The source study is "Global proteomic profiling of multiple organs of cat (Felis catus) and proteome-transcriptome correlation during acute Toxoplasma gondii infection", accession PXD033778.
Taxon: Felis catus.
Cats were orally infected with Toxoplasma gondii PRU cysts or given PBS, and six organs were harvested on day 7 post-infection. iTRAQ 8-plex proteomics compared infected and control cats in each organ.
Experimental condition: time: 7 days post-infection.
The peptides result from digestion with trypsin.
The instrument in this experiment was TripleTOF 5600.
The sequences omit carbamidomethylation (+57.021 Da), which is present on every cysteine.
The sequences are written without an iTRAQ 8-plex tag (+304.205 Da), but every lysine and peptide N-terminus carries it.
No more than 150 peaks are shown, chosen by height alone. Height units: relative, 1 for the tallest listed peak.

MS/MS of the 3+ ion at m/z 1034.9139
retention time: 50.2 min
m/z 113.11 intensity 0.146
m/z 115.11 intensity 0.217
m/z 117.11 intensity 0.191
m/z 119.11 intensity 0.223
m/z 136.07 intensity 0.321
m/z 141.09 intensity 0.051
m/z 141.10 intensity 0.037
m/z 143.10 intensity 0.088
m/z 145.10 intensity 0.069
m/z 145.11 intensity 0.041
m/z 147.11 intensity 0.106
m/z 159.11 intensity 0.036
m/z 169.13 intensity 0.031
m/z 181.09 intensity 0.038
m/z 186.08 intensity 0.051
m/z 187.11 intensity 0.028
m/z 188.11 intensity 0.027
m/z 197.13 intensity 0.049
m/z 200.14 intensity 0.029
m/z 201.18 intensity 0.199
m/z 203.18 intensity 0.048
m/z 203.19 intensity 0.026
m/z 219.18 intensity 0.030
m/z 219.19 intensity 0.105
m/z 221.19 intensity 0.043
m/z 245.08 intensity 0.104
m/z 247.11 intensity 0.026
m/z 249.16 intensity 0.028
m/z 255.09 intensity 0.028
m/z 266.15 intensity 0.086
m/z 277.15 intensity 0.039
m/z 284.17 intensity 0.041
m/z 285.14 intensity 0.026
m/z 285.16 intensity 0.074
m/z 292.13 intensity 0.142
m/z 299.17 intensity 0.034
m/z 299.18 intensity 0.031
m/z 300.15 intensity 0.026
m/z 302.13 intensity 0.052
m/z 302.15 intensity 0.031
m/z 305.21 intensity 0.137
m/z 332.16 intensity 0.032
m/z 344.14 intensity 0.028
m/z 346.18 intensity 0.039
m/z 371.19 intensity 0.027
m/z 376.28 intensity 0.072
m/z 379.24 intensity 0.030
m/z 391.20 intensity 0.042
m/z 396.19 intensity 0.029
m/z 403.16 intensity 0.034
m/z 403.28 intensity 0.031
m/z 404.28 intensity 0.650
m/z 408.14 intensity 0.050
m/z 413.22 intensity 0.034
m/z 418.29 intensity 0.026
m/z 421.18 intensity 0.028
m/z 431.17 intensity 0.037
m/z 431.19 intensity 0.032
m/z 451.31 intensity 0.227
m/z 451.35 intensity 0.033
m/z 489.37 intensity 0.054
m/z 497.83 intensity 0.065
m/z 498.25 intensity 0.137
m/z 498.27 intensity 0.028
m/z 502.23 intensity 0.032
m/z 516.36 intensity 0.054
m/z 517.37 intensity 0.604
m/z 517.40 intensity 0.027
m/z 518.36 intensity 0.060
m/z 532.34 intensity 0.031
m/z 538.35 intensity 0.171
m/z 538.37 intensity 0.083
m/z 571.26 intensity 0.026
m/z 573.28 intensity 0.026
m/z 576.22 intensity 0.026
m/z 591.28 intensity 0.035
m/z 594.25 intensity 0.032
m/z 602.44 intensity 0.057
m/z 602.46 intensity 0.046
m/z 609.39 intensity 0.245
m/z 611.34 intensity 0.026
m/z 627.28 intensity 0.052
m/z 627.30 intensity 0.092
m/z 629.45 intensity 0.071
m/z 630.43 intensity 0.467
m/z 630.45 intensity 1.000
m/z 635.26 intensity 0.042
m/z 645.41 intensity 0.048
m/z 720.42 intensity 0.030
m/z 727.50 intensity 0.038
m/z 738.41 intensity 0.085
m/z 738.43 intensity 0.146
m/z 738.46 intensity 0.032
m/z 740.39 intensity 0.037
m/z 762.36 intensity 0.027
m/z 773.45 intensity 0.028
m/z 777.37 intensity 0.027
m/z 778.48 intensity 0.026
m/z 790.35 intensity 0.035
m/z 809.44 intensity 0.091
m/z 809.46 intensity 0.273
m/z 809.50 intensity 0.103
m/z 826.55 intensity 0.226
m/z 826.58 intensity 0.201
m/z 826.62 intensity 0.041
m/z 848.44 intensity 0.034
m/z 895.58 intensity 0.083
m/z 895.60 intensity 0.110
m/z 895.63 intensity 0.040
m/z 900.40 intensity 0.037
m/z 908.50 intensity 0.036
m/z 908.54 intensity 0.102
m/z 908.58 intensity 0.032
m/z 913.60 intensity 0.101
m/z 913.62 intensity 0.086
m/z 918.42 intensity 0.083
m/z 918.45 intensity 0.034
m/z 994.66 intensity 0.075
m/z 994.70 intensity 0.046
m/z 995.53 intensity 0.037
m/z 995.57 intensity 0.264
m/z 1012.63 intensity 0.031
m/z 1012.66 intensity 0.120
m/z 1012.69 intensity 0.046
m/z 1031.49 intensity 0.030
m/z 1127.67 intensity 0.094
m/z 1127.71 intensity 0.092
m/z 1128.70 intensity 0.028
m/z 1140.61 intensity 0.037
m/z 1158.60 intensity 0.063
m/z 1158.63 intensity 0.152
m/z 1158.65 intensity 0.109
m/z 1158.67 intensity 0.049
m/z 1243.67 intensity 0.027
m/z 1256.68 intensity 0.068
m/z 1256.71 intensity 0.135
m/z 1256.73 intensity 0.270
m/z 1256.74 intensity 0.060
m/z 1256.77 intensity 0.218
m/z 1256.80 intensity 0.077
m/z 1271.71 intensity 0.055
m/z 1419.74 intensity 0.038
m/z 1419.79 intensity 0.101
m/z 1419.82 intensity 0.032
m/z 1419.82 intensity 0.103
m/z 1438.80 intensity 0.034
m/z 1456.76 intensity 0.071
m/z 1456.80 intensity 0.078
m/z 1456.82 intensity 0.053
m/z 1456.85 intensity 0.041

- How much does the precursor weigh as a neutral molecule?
  From (m/z − 1.00728) × 3 we get 3101.720 Da.

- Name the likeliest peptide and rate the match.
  {"VILPVSVDEYQVGQLYSVAEASK": "99%"}

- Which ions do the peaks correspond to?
  * 113.11 = tag reporter
* 115.11 = tag reporter
* 117.11 = tag reporter
* 119.11 = tag reporter
* 136.07 = Imm-Y
* 169.13 = PV-CO internal
* 197.13 = PV internal
* 245.08 = DE internal
* 249.16 = LY-CO internal
* 277.15 = LY internal
* 292.13 = YQ internal
* 305.21 = whole tag
* 344.14 = VDE internal
* 371.19 = VAEA internal
* 376.28 = a1
* 404.28 = b1
* 408.14 = DEY internal
* 413.22 = QVGQ internal
* 451.31 = y1
* 489.37 = a2
* 517.37 = b2
* 538.35 = y2
* 602.46 = a3
* 609.39 = y3
* 627.30 = PVSVDE internal
* 630.45 = b3
* 720.42 = y4-H2O
* 727.50 = b4
* 738.43 = y4
* 809.46 = y5
* 826.58 = b5
* 895.60 = b6-H2O
* 908.54 = y6
* 913.60 = b6
* 994.66 = b7-H2O
* 995.57 = y7
* 1012.66 = b7
* 1127.71 = b8
* 1140.61 = y8-H2O
* 1158.63 = y8
* 1256.74 = b9
* 1271.71 = y9
* 1419.79 = b10
* 1438.80 = y11-H2O
* 1456.80 = y11

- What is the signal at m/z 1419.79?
  Ion b10 is the peak at m/z 1419.79: the first 10 residues (VILPVSVDEY), charge 1+.

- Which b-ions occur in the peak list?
  b1, b2, b3, b4, b5, b6, b7, b8, b9 and b10.

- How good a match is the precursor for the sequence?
  Theoretical m/z 1034.9109; mass error +2.9 ppm.

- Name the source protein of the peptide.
  Phosphatidylinositol transfer protein alpha isoform (PITPNA, A0ABI8ALP5), residues 9 to 31.